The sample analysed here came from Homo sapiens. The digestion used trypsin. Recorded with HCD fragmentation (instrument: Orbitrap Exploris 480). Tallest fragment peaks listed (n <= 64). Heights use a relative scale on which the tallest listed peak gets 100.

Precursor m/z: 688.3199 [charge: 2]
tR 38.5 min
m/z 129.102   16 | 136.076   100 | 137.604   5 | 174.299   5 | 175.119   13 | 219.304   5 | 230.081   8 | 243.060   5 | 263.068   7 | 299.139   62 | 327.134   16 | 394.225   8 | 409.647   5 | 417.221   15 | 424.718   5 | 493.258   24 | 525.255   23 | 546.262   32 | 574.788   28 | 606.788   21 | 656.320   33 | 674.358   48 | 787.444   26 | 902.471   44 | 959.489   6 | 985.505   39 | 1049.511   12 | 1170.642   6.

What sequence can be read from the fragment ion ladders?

The precursor is at m/z 688.3199, its charge is 2+, and its neutral mass is 1374.625 Da.

Stepping through the y ions from the C-terminus, beginning from water plus a proton (19.018):
y1 175.119: +156.101 = R
y3 417.221: +242.102 = possibly N + Q (order not shown)
y4 546.262: +129.041 = E
y5 674.358: +128.096 = K
y6 787.444: +113.086 = L/I
y7 902.471: +115.027 = D
y8 1049.511: +147.040 = M(+15.99)
From the last y ion up to MH+: 326.12 = a gap consistent with Y + Y

From these steps alone: <326.12>M(ox)DLKE<242.102>R. L = Leu or Ile.

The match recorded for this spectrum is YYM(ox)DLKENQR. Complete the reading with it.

326.12 Da is YY, whose residues add up to 326.127.
242.102 Da is NQ, whose residues add up to 242.102.
Calculated mass 1374.624 Da; observed 1374.625 Da.

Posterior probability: 0.99
Interpreted peaks: 175.119 y1; 417.221 y3; 546.262 y4; 674.358 y5; 787.444 y6; 394.225 y6^2; 902.471 y7; 1049.511 y8; 525.255 y8^2; 606.788 y9^2; 327.134 b2; 985.505 y8-CH4SO; 493.258 y8-CH4SO^2; 574.788 y9-CH4SO^2; 299.139 a2; 656.320 precursor-CH4SO^2; 263.068 int M(ox)D; 136.076 imm(Y)